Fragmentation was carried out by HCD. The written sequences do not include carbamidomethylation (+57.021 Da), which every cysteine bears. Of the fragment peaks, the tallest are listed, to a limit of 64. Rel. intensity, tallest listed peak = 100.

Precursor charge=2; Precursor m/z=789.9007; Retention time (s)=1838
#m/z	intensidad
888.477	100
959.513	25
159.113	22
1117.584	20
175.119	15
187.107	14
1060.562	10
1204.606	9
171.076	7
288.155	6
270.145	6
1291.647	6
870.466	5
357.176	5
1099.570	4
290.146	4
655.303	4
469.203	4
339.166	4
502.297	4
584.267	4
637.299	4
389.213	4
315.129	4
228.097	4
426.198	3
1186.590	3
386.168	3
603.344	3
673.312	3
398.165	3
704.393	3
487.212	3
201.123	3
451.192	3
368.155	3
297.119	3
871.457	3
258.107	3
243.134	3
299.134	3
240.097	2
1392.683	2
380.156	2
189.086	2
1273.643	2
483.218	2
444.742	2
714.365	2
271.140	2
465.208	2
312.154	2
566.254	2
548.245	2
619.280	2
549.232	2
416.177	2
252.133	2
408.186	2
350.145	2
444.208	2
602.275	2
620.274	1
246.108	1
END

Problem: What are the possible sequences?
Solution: SVTSSGTAPSTTLVDR [confident]

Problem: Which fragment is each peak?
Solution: y1 at 175.12, y2 at 290.15, y3 at 389.21, y4 at 502.30, y5 at 603.34, y6 at 704.39, y8 at 888.48, y8^2 at 444.74, y9 at 959.51, y10 at 1060.56, y11 at 1117.58, y12 at 1204.61, y13 at 1291.65, y14 at 1392.68, b2 at 187.11, b3 at 288.16, y8-18 at 870.47, y8-17 at 871.46, y11-18 at 1099.57, y13-18 at 1273.64, b3-18 at 270.15, b4-18 at 357.18, b5-18 at 444.21, b7-18 at 602.28, b8-18 at 673.31, a2 at 159.11, internal TS-18 at 171.08, internal TS at 189.09, internal VT at 201.12, internal SGT-18 at 228.10, internal SGT at 246.11

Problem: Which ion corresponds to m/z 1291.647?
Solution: At m/z 1291.647: y13, corresponding to the last 13 residues (SSGTAPSTTLVDR), charge 1+.

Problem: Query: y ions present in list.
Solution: y1, y2, y3, y4, y5, y6, y8, y9, y10, y11, y12, y13 and y14.

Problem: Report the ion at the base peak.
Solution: The annotation at m/z 888.477 is y8, which stands for the last 8 residues (PSTTLVDR), charge 1+.